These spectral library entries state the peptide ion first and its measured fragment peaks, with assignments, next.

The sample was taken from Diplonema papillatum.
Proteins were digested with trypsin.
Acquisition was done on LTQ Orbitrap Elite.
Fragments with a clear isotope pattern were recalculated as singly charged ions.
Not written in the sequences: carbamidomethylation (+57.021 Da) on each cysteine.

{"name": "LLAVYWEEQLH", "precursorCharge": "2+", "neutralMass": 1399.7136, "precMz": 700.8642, "mz": [120.081,136.076,143.118,156.078,157.133,171.113,179.737,185.129,189.088,190.752,192.223,199.182,217.084,227.177,235.145,235.312,269.162,284.199,298.214,310.950,318.742,334.178,369.288,369.663,397.223,397.283,403.035,414.990,417.540,419.591,431.911,447.262,461.278,499.156,502.729,506.151,508.258,526.271,532.358,552.271,560.348,573.240,587.782,626.438,637.306,644.822,655.309,672.825,675.361,823.384,841.388,849.392,906.414,951.517,952.481,1004.453,1019.503,1103.521,1153.341,1157.562,1174.559,1287.682,1349.739,1399.722], "intensity": [1.6,4.5,5.0,5.5,1.4,3.6,1.3,3.8,2.5,1.6,1.3,41.2,3.1,47.0,1.4,1.4,4.6,4.9,54.5,1.5,1.4,4.3,14.8,1.4,2.0,12.9,1.4,1.5,1.6,2.6,1.5,3.3,3.2,1.5,8.0,1.4,1.7,6.8,3.0,2.3,6.0,1.6,3.3,1.5,1.5,2.7,17.7,1.5,4.3,2.3,50.6,3.3,2.8,2.3,1.7,100.0,2.8,36.1,1.6,2.8,67.1,4.5,2.8,10.5], "assignment": ["","immonium Y","AV-CO internal","y(1)","LA-CO internal","AV internal","","LA internal","","","","a(2)","","b(2)","","","y(2)","LAV internal","b(3)","","","AVY internal","a(4)","","y(3)","b(4)","","","","","","LAVY internal","","","y(7)^2","","y(4)-H2O","","","","b(5)","","y(9)^2","","","","y(5)","","","y(6)-H2O","y(6)","","","","","y(7)","","y(8)","","","y(9)","","",""]}
Reliability: 99%